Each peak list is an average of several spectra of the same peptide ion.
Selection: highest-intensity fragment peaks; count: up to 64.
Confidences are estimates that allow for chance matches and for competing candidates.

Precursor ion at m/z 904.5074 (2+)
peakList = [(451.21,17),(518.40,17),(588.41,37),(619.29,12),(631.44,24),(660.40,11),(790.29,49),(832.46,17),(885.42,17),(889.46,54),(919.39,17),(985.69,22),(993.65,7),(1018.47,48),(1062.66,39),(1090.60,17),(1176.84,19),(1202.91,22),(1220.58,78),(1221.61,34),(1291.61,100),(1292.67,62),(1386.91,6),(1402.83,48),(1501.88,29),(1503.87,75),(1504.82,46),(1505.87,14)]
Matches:
- [iTRAQ8plex]-VIAAMVSNVEAMIR (prob. 99%)
Modifications: an iTRAQ 8-plex tag on the N-terminus | Explained intensity: 61% | Protein match: Probable bifunctional methylthioribulose-1-phosphate dehydratase/enolase-phosphatase E1 (At5g53850, Q9FN41) | Residues: 342-355 | Protein's organism: Arabidopsis thaliana | Order not fixed by the main ion series: V1-I2, A4-M5, E10-R14
Identified fragments: y5 619.29, y7 832.46, y8 919.39, y9 1018.47, y11 1220.58, y12 1291.61, b3 588.41, b5 790.29, b6 889.46, b8 1090.60, y8-H2O++ 451.21, y13-H2O 1386.91, a4 631.44, y11 13C 1221.61, y12 13C 1292.67

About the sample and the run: Sample organism: Arabidopsis thaliana. Fragmentation = CID. MS2 resolution: low (0.5 m/z tolerance).